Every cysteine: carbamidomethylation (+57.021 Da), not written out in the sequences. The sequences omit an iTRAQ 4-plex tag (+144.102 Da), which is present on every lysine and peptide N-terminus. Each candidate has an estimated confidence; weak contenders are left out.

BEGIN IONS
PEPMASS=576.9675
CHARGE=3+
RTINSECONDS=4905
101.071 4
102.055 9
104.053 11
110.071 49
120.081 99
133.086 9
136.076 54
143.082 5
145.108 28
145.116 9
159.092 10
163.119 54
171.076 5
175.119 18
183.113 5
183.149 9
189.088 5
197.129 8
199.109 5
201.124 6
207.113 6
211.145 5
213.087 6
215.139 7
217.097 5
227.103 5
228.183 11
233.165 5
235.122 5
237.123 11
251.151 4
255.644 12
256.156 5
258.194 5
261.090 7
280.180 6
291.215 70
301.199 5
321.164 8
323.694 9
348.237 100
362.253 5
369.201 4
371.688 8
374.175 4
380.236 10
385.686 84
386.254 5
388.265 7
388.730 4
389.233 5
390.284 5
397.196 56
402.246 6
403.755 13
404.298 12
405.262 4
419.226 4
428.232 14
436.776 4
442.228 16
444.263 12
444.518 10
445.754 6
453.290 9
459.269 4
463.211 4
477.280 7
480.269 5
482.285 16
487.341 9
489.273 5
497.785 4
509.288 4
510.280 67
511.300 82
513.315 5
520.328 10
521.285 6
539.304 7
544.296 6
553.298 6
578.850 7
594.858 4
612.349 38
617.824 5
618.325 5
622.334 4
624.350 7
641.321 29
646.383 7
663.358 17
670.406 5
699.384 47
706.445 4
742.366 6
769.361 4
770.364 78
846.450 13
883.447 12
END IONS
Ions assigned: 291.22: y(1), 348.24: y(2), 511.30: y(3), 256.16: y(3)(2+), 612.35: y(4), 699.38: y(5), 846.45: y(6), 480.27: y(7)(2+), 397.20: b(2), 510.28: b(3), 255.64: b(3)(2+), 641.32: b(4), 321.16: b(4)(2+), 770.36: b(5), 385.69: b(5)(2+), 883.45: b(6), 442.23: b(6)(2+), 369.20: a(2), 482.29: a(3), 742.37: a(5), 171.08: internal-ST-H2O, 189.09: internal-ST, 251.15: internal-HI, 261.09: internal-ME, 374.18: internal-IME, 102.06: E immonium, 104.05: M immonium, 110.07: H immonium, 120.08: F immonium, 136.08: Y immonium
Proposed peptides: {"DHIMEIFSTYGK": "firm"}
Chemical formula: C73[13C]6H121N17[15N]2O22S
Intensity explained: 65%
Bond coverage: 10 of 11
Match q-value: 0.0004
Protein: RNA-binding protein with serine-rich domain 1 (RNPS1, Q15287)
Protein positions: 175-186
Organism: Homo sapiens
Stretches of unproven order: D1-H2

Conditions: The sample comes from Homo sapiens. Sample details: strain: HCT116; material: cells; health: colorectal cancer; itraq mix: metastatic clone (116, 117) vs non-metastatic parent clone (114, 115). Proteins were subjected to digestion with trypsin. The instrument in this experiment was LTQ Orbitrap Velos.